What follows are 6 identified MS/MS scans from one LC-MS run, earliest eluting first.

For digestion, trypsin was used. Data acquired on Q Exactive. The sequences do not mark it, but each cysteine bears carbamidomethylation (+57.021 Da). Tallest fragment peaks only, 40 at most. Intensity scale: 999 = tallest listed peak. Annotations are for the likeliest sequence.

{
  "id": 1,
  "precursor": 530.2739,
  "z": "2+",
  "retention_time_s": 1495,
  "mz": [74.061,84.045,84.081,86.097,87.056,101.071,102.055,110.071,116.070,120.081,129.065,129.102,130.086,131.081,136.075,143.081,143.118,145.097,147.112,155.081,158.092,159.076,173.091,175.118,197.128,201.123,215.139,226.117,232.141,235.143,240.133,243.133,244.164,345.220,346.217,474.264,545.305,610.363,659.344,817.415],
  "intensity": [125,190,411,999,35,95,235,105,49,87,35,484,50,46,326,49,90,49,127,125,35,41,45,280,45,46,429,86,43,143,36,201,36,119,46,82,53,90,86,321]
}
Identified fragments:
ion	m/z
y1	175.118
y2	232.141
y3	345.220
y4	474.264
y5	545.305
y6	659.344
y8	817.415
b2	243.133
y1-NH3	158.092
a2	215.139
int GT-CO	131.081
int GT	159.076
immonium T	74.061
immonium E-H2O	84.045
immonium L/I	86.097
immonium N	87.056
immonium E	102.055
Sequences that fit:
- LEGTNAELGR: 0.99
Precursor error: -2.3 ppm
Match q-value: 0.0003

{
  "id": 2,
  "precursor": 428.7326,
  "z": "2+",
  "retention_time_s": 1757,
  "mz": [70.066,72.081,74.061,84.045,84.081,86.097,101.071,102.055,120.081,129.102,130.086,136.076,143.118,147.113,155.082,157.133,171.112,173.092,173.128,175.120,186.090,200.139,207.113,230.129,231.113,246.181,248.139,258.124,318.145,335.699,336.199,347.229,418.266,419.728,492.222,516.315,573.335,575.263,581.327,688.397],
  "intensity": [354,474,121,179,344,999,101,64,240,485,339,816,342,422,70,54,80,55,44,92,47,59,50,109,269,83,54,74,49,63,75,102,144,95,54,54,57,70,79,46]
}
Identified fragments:
ion	m/z
y1	147.113
y2	246.181
y3	347.229
y4	418.266
y5	581.327
y1-H2O	129.102
y1-NH3	130.086
b2-H2O	258.124
b4-H2O	492.222
a1	101.071
a2	248.139
prec-H2O++	419.728
int AT-H2O	155.082
int AT	173.092
immonium V	72.081
immonium T	74.061
immonium Q-NH3	84.045
immonium K-NH3	84.081
immonium F	120.081
immonium Y	136.076
Sequences that fit:
- QFYATVK: 0.99
Precursor error: +1.9 ppm
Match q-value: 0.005

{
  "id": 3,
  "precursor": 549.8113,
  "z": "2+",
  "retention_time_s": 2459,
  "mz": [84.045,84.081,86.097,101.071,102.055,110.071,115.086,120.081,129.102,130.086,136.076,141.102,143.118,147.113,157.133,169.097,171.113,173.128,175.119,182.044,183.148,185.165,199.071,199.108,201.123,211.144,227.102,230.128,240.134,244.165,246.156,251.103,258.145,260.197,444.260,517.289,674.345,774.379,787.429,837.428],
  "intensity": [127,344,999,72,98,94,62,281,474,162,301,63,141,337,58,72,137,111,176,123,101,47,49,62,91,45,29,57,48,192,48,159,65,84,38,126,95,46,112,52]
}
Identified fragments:
ion	m/z
y1	175.119
y5	674.345
y6	787.429
b2	199.108
a2	171.113
immonium E-H2O	84.045
immonium L/I	86.097
immonium Q	101.071
immonium E	102.055
Sequences that fit:
- TPILIEQER: 0.99
Precursor error: -0.0 ppm
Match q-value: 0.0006

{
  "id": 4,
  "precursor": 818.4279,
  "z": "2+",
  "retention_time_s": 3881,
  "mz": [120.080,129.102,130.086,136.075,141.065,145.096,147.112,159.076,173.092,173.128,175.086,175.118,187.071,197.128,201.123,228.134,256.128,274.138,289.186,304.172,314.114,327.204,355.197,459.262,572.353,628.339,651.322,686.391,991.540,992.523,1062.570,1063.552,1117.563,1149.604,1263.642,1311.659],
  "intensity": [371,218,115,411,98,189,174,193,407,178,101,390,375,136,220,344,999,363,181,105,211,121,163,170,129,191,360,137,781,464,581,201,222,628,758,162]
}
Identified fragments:
ion	m/z
y1	175.118
y4	459.262
y5	572.353
y6	686.391
y9	991.540
y10	1062.570
y11	1149.604
y12	1263.642
b2	173.092
b3	274.138
b3-H2O	256.128
b4-H2O	355.197
a2	145.096
int SA-H2O	141.065
int SA	159.076
int TV-CO	173.128
int TV	201.123
int NL	228.134
immonium F	120.080
Sequences that fit:
- TATVNSAGTFNLNGLR: 0.99
Precursor error: +2.2 ppm
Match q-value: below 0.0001

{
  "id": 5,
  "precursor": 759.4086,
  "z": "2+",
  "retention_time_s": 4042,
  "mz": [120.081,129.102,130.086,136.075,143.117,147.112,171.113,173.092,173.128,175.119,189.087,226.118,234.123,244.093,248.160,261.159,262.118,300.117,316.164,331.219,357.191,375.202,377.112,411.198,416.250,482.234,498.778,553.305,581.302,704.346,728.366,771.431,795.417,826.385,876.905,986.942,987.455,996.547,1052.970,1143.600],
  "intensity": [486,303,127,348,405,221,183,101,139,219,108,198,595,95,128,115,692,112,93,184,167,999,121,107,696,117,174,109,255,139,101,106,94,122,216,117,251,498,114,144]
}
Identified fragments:
ion	m/z
y1	147.112
y2	248.160
y4	416.250
y8	771.431
y10	996.547
y10++	498.778
b2	262.118
b3	375.202
y1-H2O	129.102
y1-NH3	130.086
b3-H2O	357.191
a2	234.123
int AV-CO	143.117
int AV	171.113
int AT	173.092
int PQ	226.118
int FL	261.159
int PQGQ	411.198
int PQGQA	482.234
int PQGQAV	581.302
immonium F	120.081
Sequences that fit:
- NFLFPQGQAVPATK: 0.99
Precursor error: -0.8 ppm
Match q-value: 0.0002

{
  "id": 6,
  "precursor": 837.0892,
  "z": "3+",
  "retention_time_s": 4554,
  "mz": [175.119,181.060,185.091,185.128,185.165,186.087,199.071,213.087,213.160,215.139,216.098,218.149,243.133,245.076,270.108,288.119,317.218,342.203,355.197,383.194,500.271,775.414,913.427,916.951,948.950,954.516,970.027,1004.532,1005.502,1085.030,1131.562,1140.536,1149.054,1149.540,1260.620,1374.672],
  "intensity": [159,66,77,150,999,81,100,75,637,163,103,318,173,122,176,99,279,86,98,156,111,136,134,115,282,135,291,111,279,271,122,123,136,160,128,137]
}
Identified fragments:
ion	m/z
y2	218.149
y3	317.218
y7	775.414
y12	1260.620
y13	1374.672
y17++	913.427
y18++	948.950
y19++	1005.502
y22++	1149.054
b2	213.160
b3	342.203
b5	500.271
y22-NH3++	1140.536
a2	185.165
int AI	185.128
int AN	186.087
int LT	215.139
int LE	243.133
int DE	245.076
int ESA-H2O	270.108
int ESA	288.119
Sequences that fit:
- VLESAIANAEHNEGADIDELTVAK: 0.90
Precursor error: +4.5 ppm
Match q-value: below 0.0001